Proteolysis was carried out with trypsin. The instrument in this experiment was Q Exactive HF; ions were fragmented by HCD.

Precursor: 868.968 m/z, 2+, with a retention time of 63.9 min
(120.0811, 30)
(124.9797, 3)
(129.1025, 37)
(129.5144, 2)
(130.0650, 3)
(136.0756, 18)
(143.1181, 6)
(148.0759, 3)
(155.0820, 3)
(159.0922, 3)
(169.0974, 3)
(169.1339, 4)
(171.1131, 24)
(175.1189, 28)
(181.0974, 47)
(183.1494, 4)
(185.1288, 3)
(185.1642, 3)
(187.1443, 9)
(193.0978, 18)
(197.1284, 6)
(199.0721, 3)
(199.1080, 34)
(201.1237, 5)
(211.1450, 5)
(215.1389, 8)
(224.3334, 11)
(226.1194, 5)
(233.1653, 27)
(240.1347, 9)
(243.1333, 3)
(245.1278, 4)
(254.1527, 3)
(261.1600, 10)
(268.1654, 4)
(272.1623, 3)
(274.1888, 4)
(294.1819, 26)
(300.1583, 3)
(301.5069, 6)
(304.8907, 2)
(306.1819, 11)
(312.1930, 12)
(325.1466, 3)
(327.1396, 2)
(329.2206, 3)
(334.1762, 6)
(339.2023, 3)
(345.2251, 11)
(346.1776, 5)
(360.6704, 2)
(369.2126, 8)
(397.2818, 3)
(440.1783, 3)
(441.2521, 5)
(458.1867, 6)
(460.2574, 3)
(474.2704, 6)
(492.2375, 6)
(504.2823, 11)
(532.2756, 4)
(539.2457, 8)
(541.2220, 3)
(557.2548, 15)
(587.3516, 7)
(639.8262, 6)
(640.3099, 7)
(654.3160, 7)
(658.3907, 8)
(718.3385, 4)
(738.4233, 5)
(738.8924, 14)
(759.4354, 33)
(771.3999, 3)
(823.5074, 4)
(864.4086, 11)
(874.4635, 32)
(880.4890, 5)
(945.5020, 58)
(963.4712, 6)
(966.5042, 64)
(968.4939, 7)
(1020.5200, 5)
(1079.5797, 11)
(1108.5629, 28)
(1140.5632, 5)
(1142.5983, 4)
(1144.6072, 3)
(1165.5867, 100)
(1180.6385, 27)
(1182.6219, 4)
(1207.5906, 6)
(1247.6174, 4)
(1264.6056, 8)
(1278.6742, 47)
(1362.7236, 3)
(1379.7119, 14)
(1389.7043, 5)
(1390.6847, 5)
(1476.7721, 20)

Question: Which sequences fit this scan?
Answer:
  LFPTLGYADTALEAVR (0.99)

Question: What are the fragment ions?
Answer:
175.1189 → y1
274.1888 → y2
345.2251 → y3
474.2704 → y4
587.3516 → y5
658.3907 → y6
759.4354 → y7
874.4635 → y8
945.5020 → y9
1108.5629 → y10
1165.5867 → y11
1278.6742 → y12
1379.7119 → y13
1476.7721 → y14
738.8924 → y14++
261.1600 → b2
441.2521 → b4-H2O
233.1653 → a2
143.1181 → internal-LG-CO
171.1131 → internal-LG
181.0974 → internal-PT-H2O
185.1288 → internal-AL
187.1443 → internal-TL-CO
197.1284 → internal-TL-H2O
199.1080 → internal-PT
215.1389 → internal-TL
243.1333 → internal-LE
245.1278 → internal-FP
254.1527 → internal-TLG-H2O
272.1623 → internal-TLG
294.1819 → internal-PTL-H2O
300.1583 → internal-EAV
312.1930 → internal-PTL
334.1762 → internal-LGY
346.1776 → internal-FPT
369.2126 → internal-PTLG
532.2756 → internal-PTLGY
120.0811 → imm(F)
136.0756 → imm(Y)